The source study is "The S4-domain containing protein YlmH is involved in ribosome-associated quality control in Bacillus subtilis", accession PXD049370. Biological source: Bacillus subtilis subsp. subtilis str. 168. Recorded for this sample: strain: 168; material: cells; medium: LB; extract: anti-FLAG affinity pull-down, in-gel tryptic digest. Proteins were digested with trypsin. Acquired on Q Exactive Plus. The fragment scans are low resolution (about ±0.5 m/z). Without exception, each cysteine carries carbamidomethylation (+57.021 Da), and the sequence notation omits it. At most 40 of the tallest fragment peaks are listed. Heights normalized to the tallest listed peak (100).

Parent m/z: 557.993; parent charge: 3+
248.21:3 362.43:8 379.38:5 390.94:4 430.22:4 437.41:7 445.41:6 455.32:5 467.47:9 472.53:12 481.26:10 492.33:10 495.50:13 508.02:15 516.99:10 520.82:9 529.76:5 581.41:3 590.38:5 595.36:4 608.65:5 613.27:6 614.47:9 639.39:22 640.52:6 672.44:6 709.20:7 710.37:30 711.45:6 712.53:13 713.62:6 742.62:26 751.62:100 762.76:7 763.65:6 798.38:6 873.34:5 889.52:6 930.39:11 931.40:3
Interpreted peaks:
ion	m/z
y15-H2O 3+	495.50
y10-NH3 2+ or y10-H2O 2+	520.82
y12 2+	608.65
y13 2+	672.44
y7	742.62
y15 2+	751.62
b10	930.39
b10 M+1	931.40
Top hit: AVGTQASSEVIAAVLKK
Reliability: fairly high, 90%
Modifications: none | Monoisotopic mass: 1670.9567 Da | Bonds covered: 4 of 16 | Neutral mass: 1670.957 Da | Order not fixed by the main ion series: A1-V2, G3-T4, A6-V10, I11-K17